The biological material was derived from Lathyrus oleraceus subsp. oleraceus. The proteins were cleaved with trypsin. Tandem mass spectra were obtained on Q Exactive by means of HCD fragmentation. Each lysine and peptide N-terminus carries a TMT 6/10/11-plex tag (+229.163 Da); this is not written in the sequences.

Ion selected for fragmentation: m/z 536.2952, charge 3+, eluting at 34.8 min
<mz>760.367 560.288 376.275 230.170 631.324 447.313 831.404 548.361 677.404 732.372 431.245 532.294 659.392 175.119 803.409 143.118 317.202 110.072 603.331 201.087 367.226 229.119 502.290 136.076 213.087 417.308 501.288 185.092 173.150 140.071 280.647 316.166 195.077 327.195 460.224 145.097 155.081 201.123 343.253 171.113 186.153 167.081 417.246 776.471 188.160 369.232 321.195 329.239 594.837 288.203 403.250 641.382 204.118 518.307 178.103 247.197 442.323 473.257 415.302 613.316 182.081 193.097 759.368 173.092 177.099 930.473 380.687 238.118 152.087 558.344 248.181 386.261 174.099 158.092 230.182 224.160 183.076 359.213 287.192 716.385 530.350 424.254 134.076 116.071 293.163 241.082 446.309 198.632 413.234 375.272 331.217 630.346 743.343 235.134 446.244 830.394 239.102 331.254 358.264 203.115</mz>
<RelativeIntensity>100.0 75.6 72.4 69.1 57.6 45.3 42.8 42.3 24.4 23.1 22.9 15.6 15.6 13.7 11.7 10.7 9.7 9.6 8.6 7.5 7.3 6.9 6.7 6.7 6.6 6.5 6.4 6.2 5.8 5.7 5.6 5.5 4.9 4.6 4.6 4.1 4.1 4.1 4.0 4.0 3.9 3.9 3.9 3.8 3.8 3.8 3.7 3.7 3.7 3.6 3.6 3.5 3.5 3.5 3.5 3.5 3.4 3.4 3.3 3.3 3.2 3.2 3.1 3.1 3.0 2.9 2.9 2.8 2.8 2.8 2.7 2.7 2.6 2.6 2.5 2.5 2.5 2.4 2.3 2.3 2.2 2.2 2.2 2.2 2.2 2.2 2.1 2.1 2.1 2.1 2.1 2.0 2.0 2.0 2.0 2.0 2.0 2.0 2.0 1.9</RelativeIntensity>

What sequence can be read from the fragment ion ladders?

The precursor appears at m/z 536.2952 with charge 3+; its neutral mass is 1605.864 Da.

y-ion series, C-terminus onward, starting at 19.018 (water plus a proton):
y1 376.275: +357.257 = K(+229.16)
y2 447.313: +71.038 = A
y3 548.361: +101.048 = T
y4 677.404: +129.043 = E
y5 776.471: +99.067 = V
Last y ion to whole peptide (MH+): 830.40 = residues not identified by this step

For the b series, read from the N-terminus and start from a proton (1.007):
b1 317.202: +316.195 = S with the terminal +229.16
b2 431.245: +114.043 = N
b3 560.288: +129.043 = E
b4 631.324: +71.036 = A
b5 760.367: +129.043 = E
b6 831.404: +71.037 = A
b7 930.473: +99.069 = V

SNEAEAVETAK, calculated mass 1605.862 Da, is the peptide that was matched.

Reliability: 99%
Marked peaks:
int AV-28: 143.118
int TA-28: 145.097
int TA-18: 155.081
int AV: 171.113
int TA: 173.092
int EA-18: 183.076
int EA: 201.087
int VE-28: 201.123
y2(2+): 224.160
int VE: 229.119
intact tag: 230.170
b1: 317.202
y1-18: 358.264
y1: 376.275
a2: 403.250
b2-18: 413.234
y6(2+): 424.254
b2: 431.245
y2: 447.313
y3-18: 530.350
a3: 532.294
y3: 548.361
b3: 560.288
a4: 603.331
b4-18: 613.316
b4: 631.324
y4-18: 659.392
y4: 677.404
a5: 732.372
b5-17: 743.343
b5: 760.367
y5: 776.471
a6: 803.409
b6: 831.404
b7: 930.473